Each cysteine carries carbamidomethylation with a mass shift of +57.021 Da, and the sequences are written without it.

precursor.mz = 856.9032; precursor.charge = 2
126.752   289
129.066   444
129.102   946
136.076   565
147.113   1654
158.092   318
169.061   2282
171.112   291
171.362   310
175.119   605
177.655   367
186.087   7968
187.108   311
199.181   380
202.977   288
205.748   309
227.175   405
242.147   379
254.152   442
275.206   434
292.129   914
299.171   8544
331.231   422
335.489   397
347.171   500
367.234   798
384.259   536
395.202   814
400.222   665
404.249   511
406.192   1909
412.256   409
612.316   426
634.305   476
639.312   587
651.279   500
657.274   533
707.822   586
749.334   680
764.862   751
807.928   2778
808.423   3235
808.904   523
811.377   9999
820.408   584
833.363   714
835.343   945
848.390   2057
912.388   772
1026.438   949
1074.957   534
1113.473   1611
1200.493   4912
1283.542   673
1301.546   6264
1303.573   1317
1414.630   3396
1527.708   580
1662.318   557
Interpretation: GQLLTSSNYDDDEKK [0.99]
PTMs: none
Error: +1.0 ppm
Cleavages seen: 12 of 14
Observed mass: 1711.792 Da
Order taken from the database: G1-Q2
Fragment matches:
126.752   289 = unassigned
129.066   444 = unassigned
129.102   946 = y(1)-H2O
136.076   565 = immonium Y
147.113   1654 = y(1)
158.092   318 = a(2)
169.061   2282 = b(2)-NH3
171.112   291 = unassigned
171.362   310 = unassigned
175.119   605 = unassigned
177.655   367 = unassigned
186.087   7968 = b(2)
187.108   311 = unassigned
199.181   380 = internal LL-CO
202.977   288 = unassigned
205.748   309 = unassigned
227.175   405 = internal LL
242.147   379 = unassigned
254.152   442 = unassigned
275.206   434 = y(2)
292.129   914 = unassigned
299.171   8544 = b(3)
331.231   422 = unassigned
335.489   397 = unassigned
347.171   500 = unassigned
367.234   798 = unassigned
384.259   536 = a(4)
395.202   814 = unassigned
400.222   665 = unassigned
404.249   511 = y(3)
406.192   1909 = unassigned
412.256   409 = b(4)
612.316   426 = unassigned
634.305   476 = y(5)
639.312   587 = unassigned
651.279   500 = y(11) 2+
657.274   533 = unassigned
707.822   586 = y(12) 2+
749.334   680 = y(6)
764.862   751 = unassigned
807.928   2778 = unassigned
808.423   3235 = unassigned
808.904   523 = unassigned
811.377   9999 = unassigned
820.408   584 = unassigned
833.363   714 = unassigned
835.343   945 = unassigned
848.390   2057 = parent-NH3 2+
912.388   772 = y(7)
1026.438   949 = y(8)
1074.957   534 = unassigned
1113.473   1611 = y(9)
1200.493   4912 = y(10)
1283.542   673 = y(11)-H2O
1301.546   6264 = y(11)
1303.573   1317 = unassigned
1414.630   3396 = y(12)
1527.708   580 = y(13)
1662.318   557 = unassigned

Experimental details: Taxon: Homo sapiens. Acquired with HCD fragmentation.